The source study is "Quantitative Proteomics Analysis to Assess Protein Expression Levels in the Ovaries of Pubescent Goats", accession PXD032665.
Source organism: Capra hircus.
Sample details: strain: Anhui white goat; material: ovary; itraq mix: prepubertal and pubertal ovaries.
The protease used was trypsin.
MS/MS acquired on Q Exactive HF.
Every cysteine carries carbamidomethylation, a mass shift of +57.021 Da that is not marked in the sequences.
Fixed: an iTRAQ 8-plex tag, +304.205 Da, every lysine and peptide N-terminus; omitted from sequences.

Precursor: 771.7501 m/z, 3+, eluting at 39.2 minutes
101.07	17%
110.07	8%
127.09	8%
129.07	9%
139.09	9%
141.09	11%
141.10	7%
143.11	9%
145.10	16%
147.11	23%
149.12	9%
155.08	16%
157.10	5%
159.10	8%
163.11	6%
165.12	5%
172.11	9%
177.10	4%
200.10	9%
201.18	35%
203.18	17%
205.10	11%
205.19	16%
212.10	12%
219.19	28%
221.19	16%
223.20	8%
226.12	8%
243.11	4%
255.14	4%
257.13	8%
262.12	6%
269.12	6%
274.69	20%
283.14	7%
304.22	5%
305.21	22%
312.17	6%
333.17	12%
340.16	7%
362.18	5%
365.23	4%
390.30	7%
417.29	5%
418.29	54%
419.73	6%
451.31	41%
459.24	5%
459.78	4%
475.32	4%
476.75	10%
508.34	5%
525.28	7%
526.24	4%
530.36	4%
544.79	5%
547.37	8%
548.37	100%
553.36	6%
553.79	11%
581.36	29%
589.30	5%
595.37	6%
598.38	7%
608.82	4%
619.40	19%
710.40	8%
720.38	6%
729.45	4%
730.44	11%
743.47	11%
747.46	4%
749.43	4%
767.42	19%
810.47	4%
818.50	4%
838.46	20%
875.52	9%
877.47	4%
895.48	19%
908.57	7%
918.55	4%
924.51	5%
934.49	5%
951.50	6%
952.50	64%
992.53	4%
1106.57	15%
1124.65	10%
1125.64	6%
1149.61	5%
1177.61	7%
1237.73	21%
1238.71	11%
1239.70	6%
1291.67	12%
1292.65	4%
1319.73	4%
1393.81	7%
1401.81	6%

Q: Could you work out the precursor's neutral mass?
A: Using (m/z − 1.00728) × 3, the mass is 2312.228 Da.

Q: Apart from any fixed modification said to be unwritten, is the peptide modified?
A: Yes, namely deamidation on Q3.

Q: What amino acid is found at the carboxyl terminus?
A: Lysine, symbol K.

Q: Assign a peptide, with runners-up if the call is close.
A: LYQ[+0.9840]GAGGPGAGGFGAQAPK [confident, 99%]

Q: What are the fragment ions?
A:
m/z 101.07: Imm-Q
m/z 127.09: int. GP-CO
m/z 129.07: int. GA
m/z 155.08: int. GP
m/z 172.11: int. AQ-CO
m/z 177.10: int. GF-CO
m/z 200.10: int. AQ
m/z 205.10: int. GF
m/z 212.10: int. GGP
m/z 226.12: int. PGA
m/z 243.11: int. GAGG
m/z 262.12: int. GGF
m/z 269.12: int. GGPG
m/z 274.69: y2++
m/z 283.14: int. AGGP
m/z 340.16: int. PGAGG
m/z 390.30: a1+
m/z 418.29: b1+
m/z 451.31: y1+
m/z 530.36: y2-H2O+
m/z 548.37: y2+
m/z 553.36: a2+
m/z 581.36: b2+
m/z 619.40: y3+
m/z 710.40: b3+
m/z 729.45: y4-H2O+
m/z 730.44: y4-NH3+
m/z 747.46: y4+
m/z 767.42: b4+
m/z 810.47: a5+
m/z 818.50: y5+
m/z 838.46: b5+
m/z 875.52: y6+
m/z 877.47: b6-H2O+
m/z 895.48: b6+
m/z 924.51: a7+
m/z 934.49: b7-H2O+
m/z 952.50: b7+
m/z 1106.57: b9+
m/z 1149.61: a10+
m/z 1177.61: b10+
m/z 1291.67: b12+

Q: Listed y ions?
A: y1, y2, y3, y4, y5 and y6.